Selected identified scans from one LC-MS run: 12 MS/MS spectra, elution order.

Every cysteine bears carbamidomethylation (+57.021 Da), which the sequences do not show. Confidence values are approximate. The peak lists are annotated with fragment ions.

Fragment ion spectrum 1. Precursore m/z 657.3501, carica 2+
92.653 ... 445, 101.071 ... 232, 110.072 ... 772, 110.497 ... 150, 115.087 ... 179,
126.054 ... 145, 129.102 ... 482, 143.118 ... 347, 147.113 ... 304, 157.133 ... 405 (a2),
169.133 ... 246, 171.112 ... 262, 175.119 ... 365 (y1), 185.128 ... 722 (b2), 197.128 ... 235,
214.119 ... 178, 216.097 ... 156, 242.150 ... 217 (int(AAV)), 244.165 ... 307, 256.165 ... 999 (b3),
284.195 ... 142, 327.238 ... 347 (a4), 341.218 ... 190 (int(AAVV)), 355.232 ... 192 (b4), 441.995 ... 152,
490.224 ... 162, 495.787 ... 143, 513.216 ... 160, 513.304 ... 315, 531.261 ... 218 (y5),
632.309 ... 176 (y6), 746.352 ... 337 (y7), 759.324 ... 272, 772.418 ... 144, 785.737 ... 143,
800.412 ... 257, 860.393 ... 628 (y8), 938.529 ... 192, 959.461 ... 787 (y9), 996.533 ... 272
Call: LAAVVNNTANGNR, confident
Source protein: Cytoplasmic protein (NCK1, A0A671XUY0)
Species: Sparus aurata

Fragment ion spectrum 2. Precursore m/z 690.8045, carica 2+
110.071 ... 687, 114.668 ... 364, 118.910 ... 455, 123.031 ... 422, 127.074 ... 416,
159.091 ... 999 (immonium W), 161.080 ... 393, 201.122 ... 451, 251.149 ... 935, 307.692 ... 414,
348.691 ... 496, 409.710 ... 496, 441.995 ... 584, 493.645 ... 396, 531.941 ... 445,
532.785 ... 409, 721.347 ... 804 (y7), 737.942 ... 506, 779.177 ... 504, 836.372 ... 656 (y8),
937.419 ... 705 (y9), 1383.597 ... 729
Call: QEWTDSGSVSER, fairly confident
Source protein: Aminopeptidase (ERAP1, A0A671WWW6)
Species: Sparus aurata

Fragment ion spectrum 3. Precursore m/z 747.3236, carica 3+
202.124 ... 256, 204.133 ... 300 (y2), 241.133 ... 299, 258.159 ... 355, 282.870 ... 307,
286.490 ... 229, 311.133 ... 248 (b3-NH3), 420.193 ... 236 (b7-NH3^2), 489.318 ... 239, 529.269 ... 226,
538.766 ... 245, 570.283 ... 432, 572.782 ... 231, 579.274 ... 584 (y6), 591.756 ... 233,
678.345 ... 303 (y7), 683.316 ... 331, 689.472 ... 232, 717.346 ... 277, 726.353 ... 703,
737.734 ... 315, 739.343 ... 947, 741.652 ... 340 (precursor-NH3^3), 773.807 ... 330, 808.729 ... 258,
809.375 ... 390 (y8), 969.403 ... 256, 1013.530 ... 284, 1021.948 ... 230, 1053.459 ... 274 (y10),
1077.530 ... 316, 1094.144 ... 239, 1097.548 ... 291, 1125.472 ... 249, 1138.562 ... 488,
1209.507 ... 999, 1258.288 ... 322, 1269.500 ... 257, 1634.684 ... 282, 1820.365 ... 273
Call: QAQQERDEMADEMVNSSSGK, fairly confident
Source protein: Myosin-10-like (myh14, A0A671X9Y8)
Species: Sparus aurata

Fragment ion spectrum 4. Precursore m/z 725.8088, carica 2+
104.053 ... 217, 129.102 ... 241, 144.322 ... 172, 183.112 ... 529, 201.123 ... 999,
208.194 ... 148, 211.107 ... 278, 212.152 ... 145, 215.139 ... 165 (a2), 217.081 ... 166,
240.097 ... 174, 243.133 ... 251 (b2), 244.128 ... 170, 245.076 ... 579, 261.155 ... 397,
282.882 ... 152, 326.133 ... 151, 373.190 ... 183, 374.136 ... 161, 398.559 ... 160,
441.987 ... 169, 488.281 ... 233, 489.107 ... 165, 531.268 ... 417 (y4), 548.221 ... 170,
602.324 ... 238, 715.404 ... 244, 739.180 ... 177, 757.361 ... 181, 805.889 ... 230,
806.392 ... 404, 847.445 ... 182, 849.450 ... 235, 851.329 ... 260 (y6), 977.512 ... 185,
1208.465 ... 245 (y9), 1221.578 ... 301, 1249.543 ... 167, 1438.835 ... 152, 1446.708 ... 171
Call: LEEDLCCPVCR, fairly confident

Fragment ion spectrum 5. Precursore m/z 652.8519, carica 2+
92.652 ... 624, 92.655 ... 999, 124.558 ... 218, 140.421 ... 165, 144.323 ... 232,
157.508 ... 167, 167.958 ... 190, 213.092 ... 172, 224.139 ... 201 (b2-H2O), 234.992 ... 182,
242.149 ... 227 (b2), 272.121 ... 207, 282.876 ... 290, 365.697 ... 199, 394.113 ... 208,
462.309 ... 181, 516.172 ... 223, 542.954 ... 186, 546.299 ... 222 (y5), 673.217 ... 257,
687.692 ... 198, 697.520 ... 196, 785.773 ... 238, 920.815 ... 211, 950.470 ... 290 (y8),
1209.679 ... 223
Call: QLIQEFTAAQR, fairly confident
Source protein: Exocyst complex component 5 (EXOC5, A0A671UQN4)
Species: Sparus aurata

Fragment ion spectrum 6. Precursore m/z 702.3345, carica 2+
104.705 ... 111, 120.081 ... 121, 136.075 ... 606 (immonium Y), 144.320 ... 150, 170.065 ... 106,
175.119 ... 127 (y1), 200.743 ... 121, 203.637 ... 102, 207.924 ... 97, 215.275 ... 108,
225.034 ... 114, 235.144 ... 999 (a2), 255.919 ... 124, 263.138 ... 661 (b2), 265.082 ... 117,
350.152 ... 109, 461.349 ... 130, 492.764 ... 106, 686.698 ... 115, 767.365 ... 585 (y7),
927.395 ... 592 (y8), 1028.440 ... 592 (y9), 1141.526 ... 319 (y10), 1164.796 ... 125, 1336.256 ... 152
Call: YVLTCGGLYSDR, fairly confident
Source protein: L-2-hydroxyglutarate dehydrogenase, mitochondrial (L2HGDH, A0A671X3U8)
Species: Sparus aurata

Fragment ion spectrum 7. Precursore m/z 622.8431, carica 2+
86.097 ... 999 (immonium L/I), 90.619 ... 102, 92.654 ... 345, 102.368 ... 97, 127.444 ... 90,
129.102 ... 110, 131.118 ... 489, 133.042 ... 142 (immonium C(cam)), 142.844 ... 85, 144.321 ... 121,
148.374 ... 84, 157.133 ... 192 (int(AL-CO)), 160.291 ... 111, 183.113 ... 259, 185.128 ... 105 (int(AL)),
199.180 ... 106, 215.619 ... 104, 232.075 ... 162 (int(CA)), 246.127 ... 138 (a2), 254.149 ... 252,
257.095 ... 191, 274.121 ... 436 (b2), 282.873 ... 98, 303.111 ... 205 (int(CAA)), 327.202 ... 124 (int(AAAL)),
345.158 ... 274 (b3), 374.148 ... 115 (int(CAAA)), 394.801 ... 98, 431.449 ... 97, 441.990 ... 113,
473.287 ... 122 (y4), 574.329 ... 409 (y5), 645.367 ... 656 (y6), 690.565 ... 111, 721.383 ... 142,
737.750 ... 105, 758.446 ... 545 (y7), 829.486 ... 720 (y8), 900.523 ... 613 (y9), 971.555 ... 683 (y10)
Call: LCAAALATLANR, confident
Source protein: Phosphotransferase (LOC115594786, A0A671VAU4)
Species: Sparus aurata

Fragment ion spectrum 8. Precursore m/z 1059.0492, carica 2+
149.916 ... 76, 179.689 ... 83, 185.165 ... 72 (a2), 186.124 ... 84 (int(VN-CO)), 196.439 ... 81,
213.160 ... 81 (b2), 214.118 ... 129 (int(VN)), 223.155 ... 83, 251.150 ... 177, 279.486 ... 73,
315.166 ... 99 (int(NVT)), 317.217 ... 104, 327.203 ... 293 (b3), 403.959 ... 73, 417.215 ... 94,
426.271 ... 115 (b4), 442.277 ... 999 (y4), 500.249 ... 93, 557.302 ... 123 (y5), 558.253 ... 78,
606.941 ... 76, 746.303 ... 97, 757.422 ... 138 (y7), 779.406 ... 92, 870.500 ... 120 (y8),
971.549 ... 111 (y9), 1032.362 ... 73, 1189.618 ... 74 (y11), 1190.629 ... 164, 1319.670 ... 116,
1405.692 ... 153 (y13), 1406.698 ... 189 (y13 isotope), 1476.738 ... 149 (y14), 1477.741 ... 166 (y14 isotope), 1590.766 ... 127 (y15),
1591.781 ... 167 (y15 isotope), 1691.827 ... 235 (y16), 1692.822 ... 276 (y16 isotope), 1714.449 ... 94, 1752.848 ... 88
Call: LVNVTNASEMSTLTVDPAVR, confident
Source protein: Filamin B (FLNB, A0A671XTP3)
Species: Sparus aurata

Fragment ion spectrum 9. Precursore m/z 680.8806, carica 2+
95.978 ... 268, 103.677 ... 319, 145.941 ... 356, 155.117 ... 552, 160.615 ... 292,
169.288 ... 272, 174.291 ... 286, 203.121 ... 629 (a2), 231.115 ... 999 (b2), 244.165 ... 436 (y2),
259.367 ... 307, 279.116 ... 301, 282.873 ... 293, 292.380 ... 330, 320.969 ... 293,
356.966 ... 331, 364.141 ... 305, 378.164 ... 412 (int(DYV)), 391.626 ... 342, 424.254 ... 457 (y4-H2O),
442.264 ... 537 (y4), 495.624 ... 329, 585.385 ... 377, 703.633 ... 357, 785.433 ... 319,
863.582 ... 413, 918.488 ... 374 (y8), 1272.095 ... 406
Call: VMVLDYVVPTPK, fairly confident
Source protein: thioredoxin-disulfide reductase (NADPH) (TXNRD3, A0A671UZH0)
Species: Sparus aurata

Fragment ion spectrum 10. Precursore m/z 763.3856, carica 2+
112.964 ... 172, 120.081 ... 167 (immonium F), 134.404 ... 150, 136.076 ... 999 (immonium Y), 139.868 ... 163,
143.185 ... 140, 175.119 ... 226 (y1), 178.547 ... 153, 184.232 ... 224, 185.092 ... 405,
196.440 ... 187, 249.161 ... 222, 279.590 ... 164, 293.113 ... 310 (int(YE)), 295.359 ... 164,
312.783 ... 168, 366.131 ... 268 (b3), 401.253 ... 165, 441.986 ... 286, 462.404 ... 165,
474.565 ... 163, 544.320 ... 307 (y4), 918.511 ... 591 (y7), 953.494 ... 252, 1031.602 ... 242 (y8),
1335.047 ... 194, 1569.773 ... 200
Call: SDYELFNIQLQR, fairly confident

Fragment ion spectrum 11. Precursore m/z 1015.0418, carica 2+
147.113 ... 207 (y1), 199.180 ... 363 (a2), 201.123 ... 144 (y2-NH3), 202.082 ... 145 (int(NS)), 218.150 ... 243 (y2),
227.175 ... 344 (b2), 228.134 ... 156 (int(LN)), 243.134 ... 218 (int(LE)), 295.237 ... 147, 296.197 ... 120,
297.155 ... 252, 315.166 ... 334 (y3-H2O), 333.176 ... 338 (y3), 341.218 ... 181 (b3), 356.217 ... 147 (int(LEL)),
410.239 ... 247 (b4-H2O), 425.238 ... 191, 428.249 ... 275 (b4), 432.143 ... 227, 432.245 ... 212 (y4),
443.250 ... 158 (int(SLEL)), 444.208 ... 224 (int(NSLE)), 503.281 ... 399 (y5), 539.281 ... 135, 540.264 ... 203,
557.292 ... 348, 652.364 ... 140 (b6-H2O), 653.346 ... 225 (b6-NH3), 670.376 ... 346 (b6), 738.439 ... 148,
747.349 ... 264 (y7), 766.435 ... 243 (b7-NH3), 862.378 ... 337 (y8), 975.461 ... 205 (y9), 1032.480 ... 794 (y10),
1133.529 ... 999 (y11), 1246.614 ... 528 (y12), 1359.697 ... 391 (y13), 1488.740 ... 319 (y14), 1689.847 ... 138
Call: ILNSLELLTGLDEDAVDAK, confident
Source protein: Periplakin (PPL, A0A671V0I1)
Species: Sparus aurata

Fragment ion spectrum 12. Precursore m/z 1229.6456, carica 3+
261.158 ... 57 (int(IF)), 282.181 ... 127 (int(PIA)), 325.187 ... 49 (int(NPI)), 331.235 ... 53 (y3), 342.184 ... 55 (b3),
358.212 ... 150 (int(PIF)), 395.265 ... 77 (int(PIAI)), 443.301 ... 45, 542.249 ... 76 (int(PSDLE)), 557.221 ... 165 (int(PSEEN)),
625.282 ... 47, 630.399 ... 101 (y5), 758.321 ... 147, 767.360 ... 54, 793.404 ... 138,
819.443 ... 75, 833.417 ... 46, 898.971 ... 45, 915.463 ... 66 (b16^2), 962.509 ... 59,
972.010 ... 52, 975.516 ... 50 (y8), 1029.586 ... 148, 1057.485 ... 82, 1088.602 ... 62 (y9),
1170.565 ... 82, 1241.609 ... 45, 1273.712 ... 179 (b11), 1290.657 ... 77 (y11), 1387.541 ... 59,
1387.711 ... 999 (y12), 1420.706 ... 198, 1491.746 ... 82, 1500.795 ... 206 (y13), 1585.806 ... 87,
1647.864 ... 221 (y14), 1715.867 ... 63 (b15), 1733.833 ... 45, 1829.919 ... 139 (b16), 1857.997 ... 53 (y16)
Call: LMPIAIQLHQQPSEENPIFLPSDLETDWLLAK, fairly confident

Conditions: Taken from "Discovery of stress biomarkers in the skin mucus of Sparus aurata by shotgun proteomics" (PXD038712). The sample under study is from Sparus aurata. Sample conditions: material: skin mucus; treatment: hypoxia. Protease: trypsin. Analysis was carried out on Q Exactive.